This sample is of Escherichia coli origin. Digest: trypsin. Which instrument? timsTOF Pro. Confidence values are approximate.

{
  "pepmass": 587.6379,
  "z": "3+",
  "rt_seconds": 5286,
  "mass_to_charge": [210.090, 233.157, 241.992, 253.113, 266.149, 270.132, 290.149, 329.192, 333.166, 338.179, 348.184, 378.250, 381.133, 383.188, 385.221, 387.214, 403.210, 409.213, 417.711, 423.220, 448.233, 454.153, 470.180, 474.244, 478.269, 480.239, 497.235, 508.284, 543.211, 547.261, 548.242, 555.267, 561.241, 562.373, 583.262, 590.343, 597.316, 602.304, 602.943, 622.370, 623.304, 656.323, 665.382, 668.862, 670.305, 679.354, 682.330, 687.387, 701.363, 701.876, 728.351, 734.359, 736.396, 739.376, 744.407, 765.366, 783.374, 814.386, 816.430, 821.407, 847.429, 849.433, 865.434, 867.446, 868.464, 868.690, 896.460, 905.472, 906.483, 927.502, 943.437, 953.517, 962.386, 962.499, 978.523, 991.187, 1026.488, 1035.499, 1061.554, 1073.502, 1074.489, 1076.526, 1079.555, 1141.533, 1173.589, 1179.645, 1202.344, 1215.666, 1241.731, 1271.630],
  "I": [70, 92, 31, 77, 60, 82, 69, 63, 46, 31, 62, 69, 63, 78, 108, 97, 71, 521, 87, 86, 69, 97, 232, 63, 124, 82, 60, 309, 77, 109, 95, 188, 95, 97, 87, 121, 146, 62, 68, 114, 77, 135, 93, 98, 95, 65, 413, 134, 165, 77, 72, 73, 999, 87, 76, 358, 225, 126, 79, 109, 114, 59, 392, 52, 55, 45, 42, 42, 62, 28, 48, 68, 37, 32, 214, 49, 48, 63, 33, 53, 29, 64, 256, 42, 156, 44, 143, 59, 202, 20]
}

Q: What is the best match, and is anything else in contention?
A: HNM(+15.99)ALVTIEDLVAYR (confident)

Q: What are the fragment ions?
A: 338.179 -> y2, 409.213 -> y3, 508.284 -> y4, 736.396 -> y6, 865.434 -> y7, 978.523 -> y8, 1079.555 -> y9, 470.180 -> b4, 583.262 -> b5, 682.330 -> b6, 783.374 -> b7, 896.460 -> b8, 847.429 -> y7-H2O, 1061.554 -> y9-H2O, 381.133 -> b3-H2O, 765.366 -> b7-H2O, 383.188 -> b7-H2O^2+, 1076.526 -> b10-CH4SO, 555.267 -> a5, 868.464 -> a8

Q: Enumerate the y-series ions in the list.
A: y2, y3, y4, y6, y7, y8 and y9.

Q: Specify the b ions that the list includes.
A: b4, b5, b6, b7 and b8.

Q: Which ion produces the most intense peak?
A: The signal at m/z 736.396 corresponds to y6, namely the last 6 residues (DLVAYR), charge 1+.